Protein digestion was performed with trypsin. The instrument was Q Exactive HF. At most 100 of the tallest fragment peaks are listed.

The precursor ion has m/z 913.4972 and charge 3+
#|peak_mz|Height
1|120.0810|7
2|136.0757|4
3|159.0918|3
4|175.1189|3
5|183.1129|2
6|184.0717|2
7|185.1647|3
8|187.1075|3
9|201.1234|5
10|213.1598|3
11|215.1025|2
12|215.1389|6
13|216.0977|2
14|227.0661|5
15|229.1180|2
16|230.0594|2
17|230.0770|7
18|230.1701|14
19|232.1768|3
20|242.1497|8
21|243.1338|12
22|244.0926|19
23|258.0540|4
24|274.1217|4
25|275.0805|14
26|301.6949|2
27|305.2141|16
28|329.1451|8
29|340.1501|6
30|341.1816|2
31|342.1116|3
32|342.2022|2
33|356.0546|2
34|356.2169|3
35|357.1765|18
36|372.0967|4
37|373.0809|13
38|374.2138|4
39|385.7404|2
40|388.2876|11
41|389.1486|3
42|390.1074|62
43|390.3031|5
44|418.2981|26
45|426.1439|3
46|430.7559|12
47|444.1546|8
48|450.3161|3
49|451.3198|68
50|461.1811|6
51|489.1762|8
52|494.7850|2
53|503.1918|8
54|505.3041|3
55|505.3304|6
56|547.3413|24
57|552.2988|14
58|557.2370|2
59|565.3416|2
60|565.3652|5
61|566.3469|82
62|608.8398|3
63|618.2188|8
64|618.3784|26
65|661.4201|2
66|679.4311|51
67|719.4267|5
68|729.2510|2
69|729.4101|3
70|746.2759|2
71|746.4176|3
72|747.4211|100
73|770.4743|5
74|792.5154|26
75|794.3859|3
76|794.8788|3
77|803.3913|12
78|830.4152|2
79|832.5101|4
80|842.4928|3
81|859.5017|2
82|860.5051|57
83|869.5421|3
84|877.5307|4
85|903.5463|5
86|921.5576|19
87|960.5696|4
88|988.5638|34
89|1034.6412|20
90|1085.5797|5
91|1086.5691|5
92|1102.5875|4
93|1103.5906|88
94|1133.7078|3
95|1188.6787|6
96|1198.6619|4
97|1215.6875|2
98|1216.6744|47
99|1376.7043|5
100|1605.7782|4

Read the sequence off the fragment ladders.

The neutral mass of the precursor (m/z 913.4972, 3+) is 2737.470 Da.

y ladder, starting at 19.018 for water plus a proton, read from the C-terminus:
y1 451.3198: +432.3020 = K(+304.21)
y2 566.3469: +115.0271 = D
y3 679.4311: +113.0842 = L/I
y4 792.5154: +113.0843 = L/I
y5 921.5576: +129.0422 = E
y6 1034.6412: +113.0836 = L/I
y7 1133.7078: +99.0666 = V
Remainder from the last y ion to MH+: 1604.77 = an unassigned stretch

b ladder, read from the N-terminal end, beginning with a proton (1.007):
b1 418.2981: +417.2908 = L/I with the terminal +304.21
b2 547.3413: +129.0432 = E
b3 618.3784: +71.0371 = A
b4 747.4211: +129.0427 = E
b5 860.5051: +113.0840 = L/I
b6 988.5638: +128.0587 = Q
b7 1103.5906: +115.0268 = D
b8 1216.6744: +113.0838 = L/I
b9 1376.7043: +160.0299 = C(+57.02)
b11 1605.7782: +229.0739 = maybe D + N; order not shown

These singly charged ions give only part of the sequence: [+304.2071]-LEAELQDLC[+57.0215][229.0739]VLELLDK[+304.2071]. L = Leu or Ile.

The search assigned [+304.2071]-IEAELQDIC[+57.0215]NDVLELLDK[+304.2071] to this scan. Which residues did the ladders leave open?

ND accounts for the 229.0739 gap (calc. 229.070).
Its calculated mass is 2737.470 Da, and the precursor gives 2737.470.

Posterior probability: 99%
Peak labels: 451.3198 = y1, 566.3469 = y2, 679.4311 = y3, 792.5154 = y4, 921.5576 = y5, 1034.6412 = y6, 1133.7078 = y7, 418.2981 = b1, 547.3413 = b2, 618.3784 = b3, 747.4211 = b4, 860.5051 = b5, 988.5638 = b6, 1103.5906 = b7, 1216.6744 = b8, 1376.7043 = b9, 1605.7782 = b11, 661.4201 = y3-H2O, 903.5463 = y5-H2O, 729.4101 = b4-H2O, 842.4928 = b5-H2O, 1085.5797 = b7-H2O, 1086.5691 = b7-NH3, 1198.6619 = b8-H2O, 390.3031 = a1, 719.4267 = a4, 832.5101 = a5, 960.5696 = a6, 1188.6787 = a8, 185.1647 = internal VL-CO, 187.1075 = internal DV-CO, 201.1234 = internal DI-CO, 213.1598 = internal VL, 215.1025 = internal DV, 215.1389 = internal EL-CO, 216.0977 = internal QD-CO, 229.1180 = internal DI, 230.0770 = internal ND, 242.1497 = internal LQ, 243.1338 = internal EL, 244.0926 = internal QD, 274.1217 = internal IC[+57.0215], 275.0805 = internal C[+57.0215]N, 329.1451 = internal NDV, 342.2022 = internal VLE, 356.2169 = internal LEL, 357.1765 = internal LQD, 389.1486 = internal DIC[+57.0215], 390.1074 = internal C[+57.0215]ND, 489.1762 = internal C[+57.0215]NDV, 503.1918 = internal DIC[+57.0215]N, 305.2141 = intact tag